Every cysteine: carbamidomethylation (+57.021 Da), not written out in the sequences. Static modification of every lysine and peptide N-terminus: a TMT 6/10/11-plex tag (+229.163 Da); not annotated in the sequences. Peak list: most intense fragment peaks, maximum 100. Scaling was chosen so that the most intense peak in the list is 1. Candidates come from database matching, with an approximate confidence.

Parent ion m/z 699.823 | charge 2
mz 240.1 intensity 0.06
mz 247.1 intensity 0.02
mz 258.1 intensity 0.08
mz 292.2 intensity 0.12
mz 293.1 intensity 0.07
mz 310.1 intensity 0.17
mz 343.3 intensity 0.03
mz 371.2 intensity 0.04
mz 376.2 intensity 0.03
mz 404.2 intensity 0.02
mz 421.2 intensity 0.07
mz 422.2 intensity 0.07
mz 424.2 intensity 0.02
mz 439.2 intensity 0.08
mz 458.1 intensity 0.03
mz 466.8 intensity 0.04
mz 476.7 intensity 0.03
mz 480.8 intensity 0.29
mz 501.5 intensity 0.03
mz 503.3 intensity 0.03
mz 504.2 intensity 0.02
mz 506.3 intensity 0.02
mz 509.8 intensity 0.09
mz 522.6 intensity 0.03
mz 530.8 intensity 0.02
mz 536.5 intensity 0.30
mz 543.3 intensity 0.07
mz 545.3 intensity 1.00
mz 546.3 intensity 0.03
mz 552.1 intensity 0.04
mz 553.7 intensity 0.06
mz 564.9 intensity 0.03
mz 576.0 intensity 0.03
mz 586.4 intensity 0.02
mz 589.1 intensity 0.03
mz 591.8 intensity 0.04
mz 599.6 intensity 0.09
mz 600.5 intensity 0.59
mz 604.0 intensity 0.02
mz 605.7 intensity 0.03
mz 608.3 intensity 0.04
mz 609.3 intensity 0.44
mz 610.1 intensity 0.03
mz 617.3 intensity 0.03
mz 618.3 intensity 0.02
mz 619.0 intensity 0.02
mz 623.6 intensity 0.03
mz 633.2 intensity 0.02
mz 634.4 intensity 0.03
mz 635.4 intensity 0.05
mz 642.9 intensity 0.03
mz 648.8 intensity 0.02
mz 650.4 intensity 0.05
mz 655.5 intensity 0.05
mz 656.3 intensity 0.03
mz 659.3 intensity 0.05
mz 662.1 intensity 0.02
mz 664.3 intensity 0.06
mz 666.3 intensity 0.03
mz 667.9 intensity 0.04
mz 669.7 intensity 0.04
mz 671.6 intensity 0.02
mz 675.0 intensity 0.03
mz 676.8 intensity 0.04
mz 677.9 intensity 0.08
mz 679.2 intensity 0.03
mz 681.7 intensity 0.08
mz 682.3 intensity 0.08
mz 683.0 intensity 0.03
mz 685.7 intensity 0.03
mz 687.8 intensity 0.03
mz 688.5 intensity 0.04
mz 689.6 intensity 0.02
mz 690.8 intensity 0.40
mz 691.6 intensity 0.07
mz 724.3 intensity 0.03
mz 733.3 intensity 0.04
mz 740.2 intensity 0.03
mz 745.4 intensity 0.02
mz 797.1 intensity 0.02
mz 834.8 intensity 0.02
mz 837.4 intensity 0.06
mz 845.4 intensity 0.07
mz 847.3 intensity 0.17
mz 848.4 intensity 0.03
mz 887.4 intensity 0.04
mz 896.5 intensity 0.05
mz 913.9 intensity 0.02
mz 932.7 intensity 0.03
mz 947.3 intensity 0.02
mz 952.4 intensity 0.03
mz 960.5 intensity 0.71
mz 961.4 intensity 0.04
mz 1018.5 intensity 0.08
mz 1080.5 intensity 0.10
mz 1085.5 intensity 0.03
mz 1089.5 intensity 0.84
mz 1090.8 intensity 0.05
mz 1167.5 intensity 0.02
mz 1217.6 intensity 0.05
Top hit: IDCDNLEQY
Estimated probability: 99%
Other candidates: nothing close
Modifications: only the fixed ones | Share of listed intensity explained: 32% | Cleavages seen: 6 of 8 | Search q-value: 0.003 | Protein: ATP-dependent RNA helicase DDX1 (Ddx1, Q641Y8) | Taxon: Rattus norvegicus | Peptide ends: one end was not made by the enzyme | Order taken from the database: D2-D4
Explained peaks: 1089.5 b7; 960.5 b6; 690.8 precursor-H2O 2+; 847.3 b5; 310.1 y2; 292.2 y2-H2O; 439.2 y3; 421.2 y3-H2O; 1217.6 b8; 961.4 b6 iso1; 733.3 b4; 343.3 b1; 666.3 y5; 848.4 b5 iso1

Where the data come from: Sample from Rattus norvegicus. The enzyme used for digestion was trypsin. Precursors were fragmented using CID; instrument: Orbitrap Fusion Lumos. Fragments were measured at unit resolution, so match them within 0.5 m/z.